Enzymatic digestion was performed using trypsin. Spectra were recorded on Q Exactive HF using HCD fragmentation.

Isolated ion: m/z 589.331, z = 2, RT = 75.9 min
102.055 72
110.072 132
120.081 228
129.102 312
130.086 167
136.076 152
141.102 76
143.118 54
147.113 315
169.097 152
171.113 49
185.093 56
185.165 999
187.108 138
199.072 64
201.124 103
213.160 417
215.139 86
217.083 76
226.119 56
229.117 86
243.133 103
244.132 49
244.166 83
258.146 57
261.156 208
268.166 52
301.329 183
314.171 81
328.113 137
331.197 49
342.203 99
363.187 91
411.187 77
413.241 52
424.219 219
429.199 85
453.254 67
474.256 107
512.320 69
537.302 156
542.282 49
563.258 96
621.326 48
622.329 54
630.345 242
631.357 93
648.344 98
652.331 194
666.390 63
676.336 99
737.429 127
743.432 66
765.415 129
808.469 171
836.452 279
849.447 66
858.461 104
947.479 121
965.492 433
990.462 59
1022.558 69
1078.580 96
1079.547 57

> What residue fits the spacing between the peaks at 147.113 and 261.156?
gap=114.043; residue=asparagine (N); residue mass=114.043

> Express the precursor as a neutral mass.
From (m/z − 1.00728) × 2 we get 1176.647 Da.

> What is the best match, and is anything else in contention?
- VLEALDLYNK	0.90

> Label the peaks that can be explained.
185.165 is a2; 965.492 is y8; 213.160 is b2; 147.113 is y1; 129.102 is y1-18; 836.452 is y7; 424.219 is y3; 261.156 is y2; 652.331 is y5; 130.086 is y1-17; 537.302 is y4; 136.076 is immonium Y; 765.415 is y6; 947.479 is y8-18; 201.124 is internal-LD-28; 243.133 is internal-LE; 342.203 is b3; 1078.580 is y9; 215.139 is internal-LE-28; 229.117 is internal-LD; 429.199 is internal-EALD; 314.171 is internal-LEA; 102.055 is immonium E; 413.241 is b4; 244.132 is y2-17